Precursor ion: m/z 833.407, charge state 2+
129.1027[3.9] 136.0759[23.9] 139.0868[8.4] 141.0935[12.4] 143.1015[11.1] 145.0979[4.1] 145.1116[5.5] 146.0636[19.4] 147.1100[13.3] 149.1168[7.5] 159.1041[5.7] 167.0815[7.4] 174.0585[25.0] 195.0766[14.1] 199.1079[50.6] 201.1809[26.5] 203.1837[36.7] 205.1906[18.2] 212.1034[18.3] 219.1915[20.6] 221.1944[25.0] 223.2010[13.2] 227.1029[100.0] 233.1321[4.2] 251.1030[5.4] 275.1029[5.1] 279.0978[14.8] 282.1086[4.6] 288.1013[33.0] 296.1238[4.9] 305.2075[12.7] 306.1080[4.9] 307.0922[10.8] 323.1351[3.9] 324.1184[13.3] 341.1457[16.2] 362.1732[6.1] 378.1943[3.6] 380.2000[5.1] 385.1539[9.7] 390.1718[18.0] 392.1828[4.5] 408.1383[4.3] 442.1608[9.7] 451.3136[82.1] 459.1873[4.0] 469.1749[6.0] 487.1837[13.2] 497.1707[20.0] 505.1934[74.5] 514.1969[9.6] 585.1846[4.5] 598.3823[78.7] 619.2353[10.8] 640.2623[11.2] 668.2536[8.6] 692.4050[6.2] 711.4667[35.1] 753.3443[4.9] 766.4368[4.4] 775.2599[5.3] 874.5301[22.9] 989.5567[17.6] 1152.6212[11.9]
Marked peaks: 451.31 -> y1 +K[iTRAQ8plex], 598.38 -> y2 +F, 711.47 -> y3 +L, 874.53 -> y4 +Y, 989.56 -> y5 +D, 1152.62 -> y6 +Y, 174.06 -> b1 +[Acetyl]-M, 288.10 -> b2 +N, 385.15 -> b3 +P, 514.20 -> b4 +E, 497.17 -> b4-NH3, 775.26 -> b6-NH3, 146.06 -> a1, 323.14 -> internal NPE-H2O, 341.15 -> internal NPE, 392.18 -> internal DYL, 408.14 -> internal EYD, 442.16 -> internal YDY, 505.19 -> internal PEYD, 668.25 -> internal PEYDY, 136.08 -> imm Y
Shortlist:
  [Acetyl]-MNPEYDYLFK[iTRAQ8plex]: 99%
Molecular formula: C71[13C]7H112N15[15N]O22S
Calculated mass: 1664.8063 Da
Bond coverage: 9 of 9
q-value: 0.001

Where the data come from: The sample under study is from Sus scrofa domesticus. Recorded for this sample: run type: fraction series; strain: Duroc x Landrace x Large White crossbred; material: longissimus dorsi skeletal muscle; multiplexed diets: control (1.31% lysine), lysine deficiency (0.83% lysine), lysine rescue, pooled reference; fraction: 12. The protease here was trypsin. Instrument = Orbitrap Fusion; fragmentation = HCD.